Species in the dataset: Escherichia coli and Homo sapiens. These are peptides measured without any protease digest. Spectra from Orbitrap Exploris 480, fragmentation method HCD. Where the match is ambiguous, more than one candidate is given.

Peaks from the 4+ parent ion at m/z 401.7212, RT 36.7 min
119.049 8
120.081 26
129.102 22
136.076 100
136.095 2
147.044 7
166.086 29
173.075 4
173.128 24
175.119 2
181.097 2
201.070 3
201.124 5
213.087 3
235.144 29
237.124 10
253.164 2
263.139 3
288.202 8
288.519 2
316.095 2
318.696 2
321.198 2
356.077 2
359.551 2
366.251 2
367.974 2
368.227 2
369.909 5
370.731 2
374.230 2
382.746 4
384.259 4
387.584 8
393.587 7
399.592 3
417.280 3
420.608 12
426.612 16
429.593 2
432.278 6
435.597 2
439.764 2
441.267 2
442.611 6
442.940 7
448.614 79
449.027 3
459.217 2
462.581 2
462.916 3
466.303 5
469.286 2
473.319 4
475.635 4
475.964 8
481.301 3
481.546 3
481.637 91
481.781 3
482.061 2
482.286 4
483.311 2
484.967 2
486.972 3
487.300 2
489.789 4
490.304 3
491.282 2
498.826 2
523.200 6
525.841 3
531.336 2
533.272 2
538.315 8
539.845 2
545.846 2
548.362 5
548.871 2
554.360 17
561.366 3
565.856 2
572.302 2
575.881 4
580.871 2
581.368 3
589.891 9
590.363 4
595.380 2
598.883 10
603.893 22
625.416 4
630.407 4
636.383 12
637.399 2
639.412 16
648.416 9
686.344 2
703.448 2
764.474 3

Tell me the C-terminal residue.
Leucine or isoleucine, i.e. L/I.

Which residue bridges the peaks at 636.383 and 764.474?
Spacing 128.091 -> lysine (K), residue mass 128.095.

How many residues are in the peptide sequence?
Number of residues: 14.

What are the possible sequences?
SIQPCPDVKYGKRI (99%)

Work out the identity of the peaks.
136.08: imm(Y)
173.13: a2
201.12: b2
288.20: y2
288.52: y7^3
316.10: int CPD
318.70: y5^2
374.23: y6-NH3^2
382.75: y6^2
432.28: y7^2
473.32: y4
489.79: y8^2
538.32: y9^2
636.38: y5
764.47: y6

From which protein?
Transitional endoplasmic reticulum ATPase (VCP, P55072, Homo sapiens), residues 101 to 114.

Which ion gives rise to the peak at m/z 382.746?
The peak at m/z 382.746 belongs to y6^2, i.e. the last 6 residues (KYGKRI), charge 2+.

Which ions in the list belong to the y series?
y2, y4, y5, y6, y7, y8 and y9.